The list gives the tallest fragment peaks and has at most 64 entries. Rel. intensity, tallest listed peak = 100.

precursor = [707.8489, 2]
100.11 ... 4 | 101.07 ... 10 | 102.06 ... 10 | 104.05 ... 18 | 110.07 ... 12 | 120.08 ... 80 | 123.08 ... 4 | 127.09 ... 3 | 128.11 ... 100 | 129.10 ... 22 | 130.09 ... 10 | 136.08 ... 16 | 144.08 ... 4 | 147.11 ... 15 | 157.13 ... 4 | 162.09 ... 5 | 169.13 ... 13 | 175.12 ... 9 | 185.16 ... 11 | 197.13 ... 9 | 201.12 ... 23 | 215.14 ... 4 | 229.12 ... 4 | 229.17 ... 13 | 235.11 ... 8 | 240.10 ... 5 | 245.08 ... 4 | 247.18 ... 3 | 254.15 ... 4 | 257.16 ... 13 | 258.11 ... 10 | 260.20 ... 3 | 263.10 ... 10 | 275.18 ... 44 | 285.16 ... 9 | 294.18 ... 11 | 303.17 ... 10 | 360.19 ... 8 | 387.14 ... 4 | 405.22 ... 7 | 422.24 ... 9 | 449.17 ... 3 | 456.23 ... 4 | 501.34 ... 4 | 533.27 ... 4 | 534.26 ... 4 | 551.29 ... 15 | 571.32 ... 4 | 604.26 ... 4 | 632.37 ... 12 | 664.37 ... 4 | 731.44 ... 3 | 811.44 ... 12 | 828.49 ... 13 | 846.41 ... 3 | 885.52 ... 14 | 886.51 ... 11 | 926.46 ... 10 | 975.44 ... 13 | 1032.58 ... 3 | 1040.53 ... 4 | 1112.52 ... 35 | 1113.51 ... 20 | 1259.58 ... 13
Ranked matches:
#1 (ac)-IFGEDFIEQFK: 85%
#2 other: 15%
PTMs: acetylation on the N-terminus; Theoretical neutral mass: 1413.6816 Da; Precursor mass error: +1.1 ppm; Bonds covered: 10 of 10; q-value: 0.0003; Species: Mus musculus; Measured neutral mass: 1413.683 Da; Order not fixed by the main ion series: none
Matched peaks: y1+ +K = 147.11, y2+ +F = 294.18, y3+ +Q = 422.24, y4+ +E = 551.29, y5+ +I = 664.37, y6+ +F = 811.44, y7+ +D = 926.46, y9+ +GE = 1112.52, y10+ +F = 1259.58, b2+ +(ac)-IF = 303.17, b3+ +G = 360.19, b5+ +ED = 604.26, y1-H2O+ = 129.10, y1-NH3+ = 130.09, y3-NH3+ = 405.22, y4-H2O+ = 533.27, y4-NH3+ = 534.26, b2-H2O+ = 285.16, b7-H2O+ = 846.41, b8-H2O+ = 975.44, a1+ = 128.11, a2+ = 275.18, int. DF-CO = 235.11, int. EQ-H2O = 240.10, int. ED = 245.08, int. EQ = 258.11, int. DF = 263.10, int. FGED = 449.17, imm Q = 101.07, imm E = 102.06, imm F = 120.08

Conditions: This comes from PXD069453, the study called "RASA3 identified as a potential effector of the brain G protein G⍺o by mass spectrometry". Species sampled: Mus musculus. Sample details: material: whole brain lysate immunoprecipitate; treatment: anti-Gαo IP, GDP; dose: 100 µM nucleotide; extract: gel plug in-gel tryptic digest. Digested with trypsin. MS instrument: Q Exactive Plus.